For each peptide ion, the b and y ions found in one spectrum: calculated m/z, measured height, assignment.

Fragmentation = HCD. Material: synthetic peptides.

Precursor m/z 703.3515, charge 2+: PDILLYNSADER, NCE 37
175.119 [150] y1
213.087 [1000] b2
304.162 [571] y2
326.171 [632] b3
419.188 [25] y3
439.255 [139] b4
490.226 [23] y4
552.339 [22] b5
577.258 [67] y5
691.301 [169] y6
854.364 [483] y7
967.448 [433] y8
1080.532 [277] y9
1193.616 [96] y10
1308.643 [86] y11

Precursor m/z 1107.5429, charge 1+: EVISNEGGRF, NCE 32
229.118 [182] b2
342.202 [123] b3
436.230 [1000] y4
565.273 [159] y5
766.348 [170] y7
942.464 [745] b9
978.500 [516] y9

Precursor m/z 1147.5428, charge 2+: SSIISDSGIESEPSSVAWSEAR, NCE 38
175.071 [59] b2
175.119 [195] y1
246.156 [271] y2
288.155 [189] b3
375.199 [41] y3
401.239 [40] b4
462.231 [201] y4
648.310 [162] y5
719.347 [272] y6
818.416 [76] y7
905.448 [67] y8
1089.532 [1000] y10
1218.575 [187] y11
1305.607 [335] y12
1434.650 [334] y13
1547.734 [61] y14
1604.755 [150] y15
1691.787 [126] y16
1893.846 [76] y18

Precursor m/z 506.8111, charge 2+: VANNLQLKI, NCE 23
132.102 [151] y1
171.113 [502] b2
260.197 [415] y2
285.156 [75] b3
373.281 [182] y3
399.199 [70] b4
421.758 [142] y7²⁺
441.264 [156] b8²⁺
457.277 [110] y8²⁺
501.340 [191] y4
512.283 [130] b5
614.424 [145] y5
640.341 [130] b6
728.466 [210] y6
753.425 [255] b7
842.509 [1000] y7
881.520 [91] b8
913.547 [518] y8

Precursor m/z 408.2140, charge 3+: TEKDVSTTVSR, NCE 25
175.119 [244] y1
231.098 [171] b2
262.151 [510] y2
361.219 [758] y3
462.267 [1000] y4
474.219 [131] b4
496.772 [185] y9²⁺
563.315 [401] y5
573.288 [230] b5
650.347 [161] y6
660.320 [142] b6

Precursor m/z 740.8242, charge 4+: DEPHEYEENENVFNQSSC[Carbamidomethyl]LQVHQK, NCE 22
245.077 [78] b2
412.230 [18] y3
492.574 [25] y12³⁺
515.193 [29] b8²⁺
543.772 [20] y9²⁺
572.215 [68] b9²⁺
607.801 [30] y10²⁺
636.736 [160] b10²⁺
644.639 [24] y16³⁺
664.822 [220] y11²⁺
687.653 [17] y17³⁺
693.758 [137] b11²⁺
738.357 [1000] y12²⁺
743.292 [193] b12²⁺
787.891 [252] y13²⁺
844.912 [476] y14²⁺
906.073 [27] y22³⁺
909.434 [95] y15²⁺
966.455 [58] y16²⁺
1029.380 [83] b8
1086.536 [25] y9
1143.422 [27] b9

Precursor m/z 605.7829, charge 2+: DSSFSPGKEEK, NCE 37
147.113 [107] y1
203.066 [182] b2
276.155 [95] y2
290.098 [117] b3
344.187 [142] y6²⁺
387.703 [92] y7²⁺
405.198 [101] y3
437.167 [21] b4
461.237 [24] y8²⁺
504.753 [42] y9²⁺
524.199 [25] b5
533.293 [89] y4
548.269 [32] y10²⁺
590.314 [172] y5
687.367 [1000] y6
774.399 [548] y7
921.468 [137] y8
935.411 [26] b9
1008.500 [97] y9
1064.453 [9] b10

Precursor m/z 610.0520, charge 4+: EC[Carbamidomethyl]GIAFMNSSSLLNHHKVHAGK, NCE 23
147.113 [144] y1
290.081 [196] b2
505.611 [105] y14³⁺
531.223 [134] b5
543.625 [131] y15³⁺
570.823 [105] y10²⁺
587.306 [688] y16³⁺
636.328 [570] y17³⁺
670.881 [419] y12²⁺
675.993 [117] b18³⁺
678.292 [530] b6
697.702 [126] y19³⁺
714.397 [669] y13²⁺
716.709 [501] y20³⁺
721.679 [746] b19³⁺
757.913 [573] y14²⁺
770.053 [143] y21³⁺
809.332 [130] b7
814.934 [1000] y15²⁺
880.455 [278] y16²⁺

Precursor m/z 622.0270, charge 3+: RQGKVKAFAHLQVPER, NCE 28
175.119 [311] y1
285.167 [9] b2
304.162 [12] y2
349.227 [99] b6²⁺
384.746 [99] b7²⁺
401.214 [282] y3
439.746 [500] y7²⁺
458.280 [170] b8²⁺
470.283 [38] b4
475.264 [111] y8²⁺
493.798 [381] b9²⁺
500.283 [221] y4
562.328 [1000] b10²⁺
569.352 [74] b5
584.317 [99] y10²⁺
618.870 [831] b11²⁺
628.341 [804] y5
648.365 [47] y11²⁺
682.899 [287] b12²⁺
697.447 [95] b6
732.433 [306] b13²⁺
741.425 [642] y6
768.484 [68] b7
790.457 [17] y14²⁺
845.481 [145] b15²⁺
854.486 [49] y15²⁺
878.484 [307] y7
915.552 [74] b8
949.521 [131] y8
986.589 [152] b9
1096.590 [74] y9
1167.627 [40] y10
1295.722 [11] y11

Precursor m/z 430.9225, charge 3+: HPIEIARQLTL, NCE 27
132.102 [890] y1
233.150 [218] y2
235.119 [325] b2
348.203 [64] b3
409.238 [57] b7²⁺
473.267 [773] b8²⁺
477.246 [182] b4
529.809 [1000] b9²⁺
580.333 [678] b10²⁺
590.330 [50] b5
630.393 [58] y5
701.430 [89] y6